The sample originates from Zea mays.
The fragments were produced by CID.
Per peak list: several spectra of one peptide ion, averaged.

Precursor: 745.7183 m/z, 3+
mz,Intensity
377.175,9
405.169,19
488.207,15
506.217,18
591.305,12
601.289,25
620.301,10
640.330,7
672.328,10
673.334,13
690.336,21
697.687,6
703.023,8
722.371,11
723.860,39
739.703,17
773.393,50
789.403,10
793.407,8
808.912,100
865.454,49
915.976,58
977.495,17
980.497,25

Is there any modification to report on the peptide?
No, none to report.

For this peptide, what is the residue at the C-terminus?
That is arginine (R).

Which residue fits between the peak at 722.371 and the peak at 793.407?
That is a gap of 71.036, so it matches alanine (A) (residue mass 71.037).

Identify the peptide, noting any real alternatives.
AGFETLAVTRPDPSAGVYEVR
Assignment confidence: 0.98
Other candidates: none

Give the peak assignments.
377.175 a(4), 405.169 b(4), 488.207 b(5)-H2O, 506.217 b(5), 601.289 b(6)-H2O, 672.328 b(7)-H2O, 673.334 y(12)²⁺, 690.336 b(7), 703.023 y(19)³⁺, 722.371 y(6), 723.860 y(13)²⁺, 739.703 prec-H2O³⁺, 773.393 y(14)²⁺, 789.403 b(8), 793.407 y(7), 808.912 y(15)²⁺, 865.454 y(16)²⁺, 915.976 y(17)²⁺, 977.495 y(9), 980.497 y(18)²⁺